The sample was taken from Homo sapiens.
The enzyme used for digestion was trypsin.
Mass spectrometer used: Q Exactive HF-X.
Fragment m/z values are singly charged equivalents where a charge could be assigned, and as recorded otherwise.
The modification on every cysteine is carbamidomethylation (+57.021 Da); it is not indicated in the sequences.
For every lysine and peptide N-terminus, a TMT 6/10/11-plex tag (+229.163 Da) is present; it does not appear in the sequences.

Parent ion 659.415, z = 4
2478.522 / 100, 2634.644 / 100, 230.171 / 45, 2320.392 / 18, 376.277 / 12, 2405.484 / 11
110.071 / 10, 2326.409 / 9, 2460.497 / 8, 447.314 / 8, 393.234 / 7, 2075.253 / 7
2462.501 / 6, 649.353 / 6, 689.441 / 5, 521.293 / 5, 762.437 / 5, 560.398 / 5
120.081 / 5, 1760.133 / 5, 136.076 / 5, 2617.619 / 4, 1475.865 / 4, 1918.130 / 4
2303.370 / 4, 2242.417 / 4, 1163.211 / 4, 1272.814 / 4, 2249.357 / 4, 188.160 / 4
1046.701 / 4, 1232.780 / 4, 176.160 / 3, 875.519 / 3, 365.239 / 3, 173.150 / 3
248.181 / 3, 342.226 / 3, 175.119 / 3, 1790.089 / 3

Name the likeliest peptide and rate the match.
{"YQQLIKENLKEIAK": "99%"}

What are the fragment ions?
2634.644 precursor; 230.171 tag ion; 376.277 y1; 447.314 y2; 393.234 b1; 2075.253 b11; 649.353 b3; 689.441 y4; 521.293 b2; 762.437 b4; 560.398 y3; 1760.133 y9; 136.076 imm. Y; 1475.865 b8; 2242.417 y13; 1046.701 y5; 1232.780 b6; 875.519 b5; 365.239 a1

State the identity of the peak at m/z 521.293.
The peak at m/z 521.293 comes from b2, that is, the first 2 residues (YQ), charge 1+.

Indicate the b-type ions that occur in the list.
b1, b2, b3, b4, b5, b6, b8 and b11.

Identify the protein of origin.
Methylmalonate-semialdehyde/malonate-semialdehyde dehydrogenase [acylating], mitochondrial (ALDH6A1, Q02252), residues 108 to 121.